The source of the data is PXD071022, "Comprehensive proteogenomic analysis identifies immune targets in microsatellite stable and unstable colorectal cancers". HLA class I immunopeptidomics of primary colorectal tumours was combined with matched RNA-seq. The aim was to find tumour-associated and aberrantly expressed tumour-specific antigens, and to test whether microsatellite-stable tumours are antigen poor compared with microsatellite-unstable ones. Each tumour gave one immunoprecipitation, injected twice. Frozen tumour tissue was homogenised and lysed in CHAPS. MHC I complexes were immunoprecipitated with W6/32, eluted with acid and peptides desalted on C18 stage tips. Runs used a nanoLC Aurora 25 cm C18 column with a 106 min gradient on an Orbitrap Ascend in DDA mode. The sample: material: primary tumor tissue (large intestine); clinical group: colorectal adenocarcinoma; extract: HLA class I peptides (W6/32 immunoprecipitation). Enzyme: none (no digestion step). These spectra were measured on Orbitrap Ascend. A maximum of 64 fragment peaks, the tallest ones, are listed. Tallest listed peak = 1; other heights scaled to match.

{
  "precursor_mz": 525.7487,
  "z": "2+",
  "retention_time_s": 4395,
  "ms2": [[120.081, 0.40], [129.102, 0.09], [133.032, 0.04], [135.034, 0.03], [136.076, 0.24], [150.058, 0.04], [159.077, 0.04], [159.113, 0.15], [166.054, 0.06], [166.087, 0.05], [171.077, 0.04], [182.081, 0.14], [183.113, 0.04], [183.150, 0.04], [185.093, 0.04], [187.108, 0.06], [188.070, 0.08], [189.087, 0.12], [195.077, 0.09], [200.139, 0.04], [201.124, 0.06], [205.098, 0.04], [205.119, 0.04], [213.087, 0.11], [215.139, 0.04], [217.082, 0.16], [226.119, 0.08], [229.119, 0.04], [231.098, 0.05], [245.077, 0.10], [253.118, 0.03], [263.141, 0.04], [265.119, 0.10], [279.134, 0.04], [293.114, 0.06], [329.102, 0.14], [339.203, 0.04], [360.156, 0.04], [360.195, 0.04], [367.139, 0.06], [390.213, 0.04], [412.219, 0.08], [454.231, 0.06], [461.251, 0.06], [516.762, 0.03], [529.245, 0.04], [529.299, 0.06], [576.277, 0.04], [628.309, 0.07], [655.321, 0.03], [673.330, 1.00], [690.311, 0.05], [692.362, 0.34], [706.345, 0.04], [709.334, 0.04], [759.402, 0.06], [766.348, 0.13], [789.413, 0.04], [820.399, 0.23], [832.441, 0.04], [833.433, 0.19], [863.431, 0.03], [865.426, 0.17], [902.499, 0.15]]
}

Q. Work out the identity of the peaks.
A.
y1 +W 205.098
y3 +KG 390.213
y4 +A 461.251
y5 +D 576.277
y6 +P 673.330
y7 +F 820.399
b2 +ET 231.098
y6-H2O 655.321
b2-H2O 213.087
b3-H2O 360.156
internal PDAK 412.219
Imm-F 120.081

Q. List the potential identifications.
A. ETFPDAKGW (prob. 99%)
Likely co-fragmented peptide: KSAEIYPIM/2 at m/z 526.28, with y1 150.058, y2 263.141, y3 360.195, b5 529.299, b6 692.362, b7 789.413, b8 902.499